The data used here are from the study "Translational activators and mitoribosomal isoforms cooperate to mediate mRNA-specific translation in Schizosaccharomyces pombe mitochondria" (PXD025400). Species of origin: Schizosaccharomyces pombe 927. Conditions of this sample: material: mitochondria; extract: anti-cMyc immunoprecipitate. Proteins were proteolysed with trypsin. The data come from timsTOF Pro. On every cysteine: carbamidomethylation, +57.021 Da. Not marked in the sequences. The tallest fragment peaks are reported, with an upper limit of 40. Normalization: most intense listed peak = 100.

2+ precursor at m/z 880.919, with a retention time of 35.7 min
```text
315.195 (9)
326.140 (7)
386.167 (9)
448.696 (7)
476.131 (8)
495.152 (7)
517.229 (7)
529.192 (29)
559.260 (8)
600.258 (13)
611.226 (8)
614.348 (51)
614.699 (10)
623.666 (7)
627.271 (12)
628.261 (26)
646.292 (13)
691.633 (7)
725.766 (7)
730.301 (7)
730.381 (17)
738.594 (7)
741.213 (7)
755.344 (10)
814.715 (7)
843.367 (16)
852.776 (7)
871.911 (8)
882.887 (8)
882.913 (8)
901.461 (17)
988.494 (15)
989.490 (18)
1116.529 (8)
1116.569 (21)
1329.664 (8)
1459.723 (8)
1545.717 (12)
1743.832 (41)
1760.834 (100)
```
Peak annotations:
b5-NH3	529.19
y6	614.35
b6-H2O	627.27
b6-NH3	628.26
parent-H2O^2	871.91
y9	901.46
y10	988.49
y10 iso1	989.49
y13	1329.66
y15	1545.72
parent	1760.83
Likeliest peptide: QSSENVQSATDPTTPAK (high)
Calculated monoisotopic mass: 1759.8224 Da
Share of listed intensity explained: 50%
Backbone bonds with an ion: 5 of 16
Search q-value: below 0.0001
Source protein: Uncharacterized protein C962.01 (SPCC962.01, O14065)
Protein positions: 906-922
Organism: Schizosaccharomyces pombe